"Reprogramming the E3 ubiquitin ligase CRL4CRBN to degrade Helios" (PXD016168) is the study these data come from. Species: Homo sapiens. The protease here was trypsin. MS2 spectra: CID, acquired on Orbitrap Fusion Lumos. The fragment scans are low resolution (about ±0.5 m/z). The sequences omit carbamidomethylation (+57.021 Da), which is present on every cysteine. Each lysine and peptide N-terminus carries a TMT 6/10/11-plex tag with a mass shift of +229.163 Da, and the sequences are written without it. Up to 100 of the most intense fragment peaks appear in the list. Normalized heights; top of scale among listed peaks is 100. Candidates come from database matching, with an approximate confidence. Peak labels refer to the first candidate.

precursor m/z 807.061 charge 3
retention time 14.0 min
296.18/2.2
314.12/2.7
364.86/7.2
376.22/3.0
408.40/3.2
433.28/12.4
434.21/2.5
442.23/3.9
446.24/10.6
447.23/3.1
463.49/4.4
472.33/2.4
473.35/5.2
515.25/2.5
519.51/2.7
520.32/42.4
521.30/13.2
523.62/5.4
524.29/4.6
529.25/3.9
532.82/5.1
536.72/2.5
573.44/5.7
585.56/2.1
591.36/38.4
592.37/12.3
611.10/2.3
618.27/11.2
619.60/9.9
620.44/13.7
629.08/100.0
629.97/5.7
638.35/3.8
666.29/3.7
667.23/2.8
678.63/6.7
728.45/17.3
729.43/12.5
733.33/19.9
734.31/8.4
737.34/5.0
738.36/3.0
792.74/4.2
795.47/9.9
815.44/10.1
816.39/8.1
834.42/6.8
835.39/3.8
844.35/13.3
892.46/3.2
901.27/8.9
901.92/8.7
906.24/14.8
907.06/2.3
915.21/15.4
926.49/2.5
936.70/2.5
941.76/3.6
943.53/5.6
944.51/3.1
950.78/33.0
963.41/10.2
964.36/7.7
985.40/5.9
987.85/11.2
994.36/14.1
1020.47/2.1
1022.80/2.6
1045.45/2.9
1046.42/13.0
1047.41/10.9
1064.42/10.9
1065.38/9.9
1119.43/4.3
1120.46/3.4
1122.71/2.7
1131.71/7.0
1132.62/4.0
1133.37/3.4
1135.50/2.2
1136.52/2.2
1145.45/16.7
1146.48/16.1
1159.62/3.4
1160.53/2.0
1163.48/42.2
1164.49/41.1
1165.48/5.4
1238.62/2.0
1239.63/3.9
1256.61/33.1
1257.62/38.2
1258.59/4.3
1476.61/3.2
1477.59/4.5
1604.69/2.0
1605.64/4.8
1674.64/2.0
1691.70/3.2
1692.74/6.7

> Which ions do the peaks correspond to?
629.08 y10 2+ | 520.32 y3 | 1163.48 b9 | 591.36 y4 | 1256.61 y10 | 950.78 b16 2+ | 733.33 b5 | 728.45 y5 | 1145.45 b9-H2O | 915.21 b15 2+ | 994.36 b17 2+ | 844.35 y14 2+ | 521.30 y3 13C | 1046.42 b8-H2O | 433.28 y2 | 592.37 y4 13C | 987.85 y17 2+ | 618.27 b4 | 1064.42 b8 | 1047.41 b8-H2O 13C | 446.24 b2 | 963.41 b7 | 815.44 y6 | 901.27 y15 2+ | 734.31 b5 13C | 964.36 b7 13C | 834.42 b6 | 943.53 y7 | 1239.63 y10-NH3 | 835.39 b6 13C | 1159.62 y9 | 1476.61 b12 | 1691.70 b14 | 944.51 y7 13C | 447.23 b2 13C | 376.22 y1 | 926.49 y7-NH3 | 434.21 y2 13C | 536.72 y8 2+ | 472.33 y7 2+ | 296.18 y4 2+ | 1604.69 b13 | 1160.53 y9 13C | 1238.62 y10-H2O | 1674.64 b14-NH3

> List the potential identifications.
* TDGDDTETVPSEQSHASGK	0.99

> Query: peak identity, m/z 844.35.
That peak, m/z 844.35, is y14 2+: the last 14 residues (TETVPSEQSHASGK), charge 2+.

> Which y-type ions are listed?
y1, y2, y3, y4, y5, y6, y7, y8, y9, y10, y14, y15 and y17.